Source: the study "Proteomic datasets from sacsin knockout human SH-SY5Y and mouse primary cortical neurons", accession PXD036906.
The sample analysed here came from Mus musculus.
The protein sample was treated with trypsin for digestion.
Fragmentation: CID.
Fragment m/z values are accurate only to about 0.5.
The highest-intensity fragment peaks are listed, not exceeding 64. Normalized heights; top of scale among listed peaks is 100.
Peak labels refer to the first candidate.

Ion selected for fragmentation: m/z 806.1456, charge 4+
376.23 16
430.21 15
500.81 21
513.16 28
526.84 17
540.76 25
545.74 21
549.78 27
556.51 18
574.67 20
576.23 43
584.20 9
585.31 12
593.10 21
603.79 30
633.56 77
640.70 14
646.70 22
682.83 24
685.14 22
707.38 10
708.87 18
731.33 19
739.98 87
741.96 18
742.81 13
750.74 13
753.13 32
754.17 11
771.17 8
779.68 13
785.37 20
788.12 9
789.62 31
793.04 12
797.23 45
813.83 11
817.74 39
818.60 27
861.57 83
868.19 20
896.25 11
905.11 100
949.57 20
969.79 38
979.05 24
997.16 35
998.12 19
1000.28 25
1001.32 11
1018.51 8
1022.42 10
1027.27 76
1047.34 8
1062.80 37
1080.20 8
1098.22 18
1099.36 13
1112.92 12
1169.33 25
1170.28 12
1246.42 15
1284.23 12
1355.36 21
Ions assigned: [(430.21, "b2"), (500.81, "y7++"), (513.16, "y2"), (545.74, "y13+++"), (584.20, "y3"), (593.10, "b3"), (603.79, "y15+++"), (682.83, "y10++"), (685.14, "y17+++"), (731.33, "y4"), (739.98, "y11++"), (753.13, "b4"), (754.17, "b4 isotope"), (789.62, "y12++"), (813.83, "b13-H2O++"), (817.74, "y13++"), (861.57, "y14++"), (868.19, "b5"), (905.11, "y15++"), (949.57, "b24+++"), (969.79, "y16++ or b16-H2O++"), (997.16, "b6"), (998.12, "b6 isotope"), (1000.28, "y7"), (1001.32, "y7 isotope"), (1018.51, "y17-NH3++"), (1027.27, "y17++"), (1047.34, "b17++"), (1062.80, "y18++"), (1098.22, "b7"), (1099.36, "b7 isotope"), (1112.92, "y19++"), (1169.33, "b8"), (1170.28, "b8 isotope"), (1284.23, "b9"), (1355.36, "b23++")]
Putative peptide: [+229.1629]-TVYC[+57.0215]DETADESSGVNVHQPTAFAHK[+229.1629]
Reliability: 99%
Molecular formula: C133[13C]8H215N35[15N]2O47S; Mass error: +1.0 ppm; Intensity explained: 64%; Bonds covered: 20 of 24; Measured neutral mass: 3220.553 Da; Order not fixed by the main ion series: T1-V2, V16-H17, P19-A21